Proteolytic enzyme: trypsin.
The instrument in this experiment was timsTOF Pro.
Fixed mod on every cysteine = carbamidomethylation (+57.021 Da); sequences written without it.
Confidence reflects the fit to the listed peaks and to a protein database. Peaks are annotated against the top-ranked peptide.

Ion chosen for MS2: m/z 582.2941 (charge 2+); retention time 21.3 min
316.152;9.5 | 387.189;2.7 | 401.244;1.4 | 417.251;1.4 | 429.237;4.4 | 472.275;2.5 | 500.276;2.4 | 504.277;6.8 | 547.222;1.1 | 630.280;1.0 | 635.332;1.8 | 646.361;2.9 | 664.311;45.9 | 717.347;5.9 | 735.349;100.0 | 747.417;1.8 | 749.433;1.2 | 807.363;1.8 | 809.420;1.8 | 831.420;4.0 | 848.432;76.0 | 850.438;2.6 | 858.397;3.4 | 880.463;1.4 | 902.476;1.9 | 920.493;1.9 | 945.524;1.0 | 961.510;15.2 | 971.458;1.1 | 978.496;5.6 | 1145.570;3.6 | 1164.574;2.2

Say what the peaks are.
y3 +EIR 417.251 | y4 +S 504.277 | y5 +C 664.311 | y6 +A 735.349 | y7 +L 848.432 | y8 +I 961.510 | b3 +SDI 316.152 | b4 +L 429.237 | b5 +A 500.276 | y6-H2O 717.347 | b9-H2O 971.458 | a4 401.244

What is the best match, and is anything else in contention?
SDILACSEIR
Posterior probability: 99%

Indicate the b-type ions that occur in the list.
b3, b4 and b5.

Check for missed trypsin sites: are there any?
It has none.

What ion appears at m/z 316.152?
That peak, m/z 316.152, is b3: the first 3 residues (SDI), charge 1+.

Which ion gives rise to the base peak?
Peak at m/z 735.349, assigned y6: the last 6 residues (ACSEIR), charge 1+.